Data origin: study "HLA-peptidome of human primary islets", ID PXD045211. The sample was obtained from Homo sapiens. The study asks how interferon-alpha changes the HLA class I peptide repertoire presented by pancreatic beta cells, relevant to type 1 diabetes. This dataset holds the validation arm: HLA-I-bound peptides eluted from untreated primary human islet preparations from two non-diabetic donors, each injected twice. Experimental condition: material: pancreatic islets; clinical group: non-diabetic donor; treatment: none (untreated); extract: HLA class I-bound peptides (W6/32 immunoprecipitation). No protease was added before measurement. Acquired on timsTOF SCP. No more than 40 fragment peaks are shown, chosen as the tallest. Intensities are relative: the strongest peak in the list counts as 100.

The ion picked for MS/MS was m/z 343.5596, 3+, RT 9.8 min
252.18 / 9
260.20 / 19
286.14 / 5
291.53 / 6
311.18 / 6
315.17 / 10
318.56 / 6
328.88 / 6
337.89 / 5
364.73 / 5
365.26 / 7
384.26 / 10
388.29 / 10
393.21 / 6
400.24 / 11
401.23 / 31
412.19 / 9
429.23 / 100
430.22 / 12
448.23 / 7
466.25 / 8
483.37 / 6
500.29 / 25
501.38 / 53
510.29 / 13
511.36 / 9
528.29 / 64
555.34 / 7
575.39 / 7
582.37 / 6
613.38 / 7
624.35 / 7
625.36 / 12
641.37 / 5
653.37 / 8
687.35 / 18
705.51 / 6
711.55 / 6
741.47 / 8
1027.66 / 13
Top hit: RTGNVLKLK, probability 99%
Chemical formula: C45H85N15O12
Monoisotopic mass: 1027.6502 Da
Intensity explained: 64%
Bond coverage: 5 of 8
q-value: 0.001
Species: Homo sapiens
Order taken from the database: R1-G3, L8-K9
Fragment ions: [(429.23, "b4"), (528.29, "b5"), (501.38, "y4"), (401.23, "a4"), (500.29, "a5"), (260.20, "y2"), (510.29, "b5-H2O"), (315.17, "b3"), (388.29, "y3"), (412.19, "b4-NH3"), (624.35, "b6-NH3"), (613.38, "a6"), (483.37, "y4-H2O"), (641.37, "b6"), (337.89, "precursor-NH3 3+")]